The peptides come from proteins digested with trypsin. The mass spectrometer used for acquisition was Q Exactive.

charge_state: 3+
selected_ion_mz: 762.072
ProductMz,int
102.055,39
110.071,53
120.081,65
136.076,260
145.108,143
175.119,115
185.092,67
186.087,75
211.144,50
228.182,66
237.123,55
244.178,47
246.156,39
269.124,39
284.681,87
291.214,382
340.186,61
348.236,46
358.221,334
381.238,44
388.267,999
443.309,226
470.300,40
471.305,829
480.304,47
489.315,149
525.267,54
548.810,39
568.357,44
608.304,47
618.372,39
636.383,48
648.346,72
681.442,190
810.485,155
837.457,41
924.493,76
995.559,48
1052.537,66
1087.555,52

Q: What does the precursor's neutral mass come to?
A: Result 2283.194 Da; calc: (m/z − 1.00728) × 3.

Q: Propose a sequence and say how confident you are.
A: [iTRAQ4plex]-VNIPLEGQTTYSSNFTPK[iTRAQ4plex] (prob. 99%)

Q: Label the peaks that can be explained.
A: y1 (291.214), y2 (388.267), y3 (489.315), y4 (636.383), y6 (837.457), y7 (924.493), y8 (1087.555), b1 (244.178), b2 (358.221), b3 (471.305), b4 (568.357), b5 (681.442), b6 (810.485), b8 (995.559), y4-H2O (618.372), a3 (443.309), int GQ (186.087), int IP (211.144), int PLE (340.186), int PLEGQ (525.267), imm E (102.055), imm F (120.081), imm Y (136.076), tag ion (145.108)

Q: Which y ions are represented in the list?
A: y1, y2, y3, y4, y6, y7 and y8.